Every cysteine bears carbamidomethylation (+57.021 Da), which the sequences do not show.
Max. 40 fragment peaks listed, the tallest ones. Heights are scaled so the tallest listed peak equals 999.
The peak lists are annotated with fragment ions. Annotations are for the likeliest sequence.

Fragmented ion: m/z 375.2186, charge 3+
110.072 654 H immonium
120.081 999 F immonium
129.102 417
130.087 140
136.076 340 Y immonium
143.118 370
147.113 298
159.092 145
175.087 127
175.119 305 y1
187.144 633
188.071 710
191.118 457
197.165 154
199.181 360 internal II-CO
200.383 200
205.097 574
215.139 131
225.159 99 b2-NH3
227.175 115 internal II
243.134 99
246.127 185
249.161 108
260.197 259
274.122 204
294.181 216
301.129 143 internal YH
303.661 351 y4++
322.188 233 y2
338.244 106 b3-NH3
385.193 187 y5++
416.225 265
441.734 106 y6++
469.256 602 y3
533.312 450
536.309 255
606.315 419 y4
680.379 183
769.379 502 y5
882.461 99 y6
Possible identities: {"KIIYHFFR": 0.99}
Formula: C57H82N14O10
Calculated monoisotopic mass: 1122.6338 Da
Explained intensity: 46%
Bonds covered: 6 of 7
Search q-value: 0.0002
Measured neutral mass: 1122.634 Da
Residues whose order the peaks leave open: K1-I2

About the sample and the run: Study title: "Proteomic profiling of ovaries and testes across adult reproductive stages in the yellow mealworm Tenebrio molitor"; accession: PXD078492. Species sampled: Tenebrio molitor. Gonad proteins digested to peptides; EASY-nLC 1200 with C18 trap and 15 cm analytical column, 120-min gradient, Q Exactive HF, data-dependent acquisition. Sample details: material: ovary; time: 1 days post-eclosion. Protease used: trypsin. Instrument: Q Exactive HF (fragmentation by HCD).